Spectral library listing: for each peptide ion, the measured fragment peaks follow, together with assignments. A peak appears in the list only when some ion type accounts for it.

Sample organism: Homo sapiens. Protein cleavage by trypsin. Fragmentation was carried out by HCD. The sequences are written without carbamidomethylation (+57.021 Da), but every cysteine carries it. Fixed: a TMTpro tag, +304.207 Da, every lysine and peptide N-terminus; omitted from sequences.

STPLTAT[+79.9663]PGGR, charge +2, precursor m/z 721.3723
	155.081;0.021 "internal PG"
	158.092;0.030 "y1-NH3+"
	175.118;0.054 "y1+"
	183.149;0.024 "internal PL-CO"
	211.143;0.014 "internal PL"
	212.102;0.017 "internal PGG"
	232.140;0.024 "y2+"
	272.135;0.014 "y3-NH3+"
	289.161;0.011 "y3+"
	294.180;0.015 "internal TPL-H2O"
	305.213;0.024 "tag ion"
	312.191;0.017 "internal TPL"
	364.250;0.011 "a1+"
	368.203;0.014 "y4-H2O+"
	369.187;0.075 "y4-NH3+"
	386.213;0.527 "y4+"
	392.245;0.054 "b1+"
	465.297;0.022 "a2+"
	469.250;0.042 "y5-H3PO4+"
	475.281;0.025 "b2-H2O+"
	493.292;0.096 "b2+"
	540.287;0.021 "y6-H3PO4+"
	641.333;0.015 "y7-H3PO4+"
	672.381;1.000 "precursor-H3PO4++"
	675.434;0.023 "a4+"
	703.428;0.047 "b4+"
	712.364;0.019 "precursor-H2O++"
	786.464;0.016 "b5-H2O+"
	804.475;0.037 "b5+"
	851.470;0.076 "y9-H3PO4+"
	857.503;0.011 "b6-H2O+"
	875.511;0.021 "b6+"
	952.518;0.023 "y10-H3PO4+"
	958.549;0.169 "b7-H3PO4+"
Estimated confidence: very strong, 99%

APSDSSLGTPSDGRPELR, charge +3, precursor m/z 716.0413
	157.097;0.145 "internal PS-CO"
	158.092;0.103 "y1-NH3+"
	159.076;0.073 "internal GT"
	175.118;0.694 "y1+"
	185.092;0.143 "internal PS"
	199.107;0.089 "internal TP"
	203.066;0.066 "internal SD"
	214.129;0.073 "internal GR"
	227.102;0.158 "internal PE"
	271.176;0.095 "y2-NH3+"
	282.108;0.194 "internal PSD-H2O"
	288.202;1.000 "y2+"
	300.118;0.311 "internal PSD"
	305.213;0.216 "tag ion"
	340.186;0.074 "internal PEL"
	348.255;0.211 "a1+"
	364.213;0.927 "y6++"
	376.250;0.884 "b1+"
	387.150;0.114 "internal PSDS"
	440.223;0.185 "internal GRPE"
	497.270;0.122 "y4-NH3+"
	505.254;0.129 "y9-NH3++"
	513.240;0.075 "internal PSDGR"
	513.768;0.270 "y9++"
	514.296;0.630 "y4+"
	560.335;0.103 "b3+"
	592.803;0.072 "y11++"
	649.344;0.070 "y12++"
	675.361;0.493 "b4+"
	710.034;0.246 "precursor-H2O+++"
	710.394;0.320 "y6-NH3+"
	727.372;0.067 "y14-H2O++"
	727.417;0.589 "y6+"
	736.375;0.878 "y14++"
	744.382;0.137 "b5-H2O+"
	762.393;0.142 "b5+"
	816.910;0.083 "b14++"
	825.419;0.085 "y7-NH3+"
	831.414;0.204 "b6-H2O+"
	849.424;0.372 "b6+"
	876.926;0.100 "y17-H2O++"
	885.931;0.687 "y17++"
	912.449;0.112 "y8-NH3+"
	921.449;0.088 "b16-NH3++"
	929.955;0.335 "b16++"
	962.512;0.107 "b7+"
	986.490;0.168 "b17++"
	1008.523;0.094 "y9-H2O+"
	1009.502;0.651 "y9-NH3+"
	1019.530;0.108 "b8+"
	1026.527;0.179 "y9+"
	1110.549;0.063 "y10-NH3+"
	1120.575;0.091 "b9+"
	1167.571;0.251 "y11-NH3+"
	1184.599;0.067 "y11+"
	1419.688;0.165 "b12+"
Estimated confidence: very strong, 99%

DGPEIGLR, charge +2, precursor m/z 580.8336
	157.108;0.026 "y1-H2O+"
	158.092;0.124 "y1-NH3+"
	175.118;0.398 "y1+"
	271.175;0.045 "y2-NH3+"
	284.123;0.087 "internal GPE"
	288.202;0.026 "y2+"
	305.213;0.176 "tag ion"
	328.197;0.041 "y3-NH3+"
	345.223;0.022 "y3+"
	392.244;0.038 "a1+"
	420.239;0.197 "b1+"
	458.307;0.110 "y4+"
	477.261;0.080 "b2+"
	571.825;0.041 "precursor-H2O++"
	675.361;0.036 "a4+"
	684.401;0.027 "y6+"
	703.355;0.138 "b4+"
	724.395;0.033 "y7-NH3+"
	741.421;1.000 "y7+"
	816.439;0.025 "b5+"
	873.460;0.098 "b6+"
Estimated confidence: very strong, 99%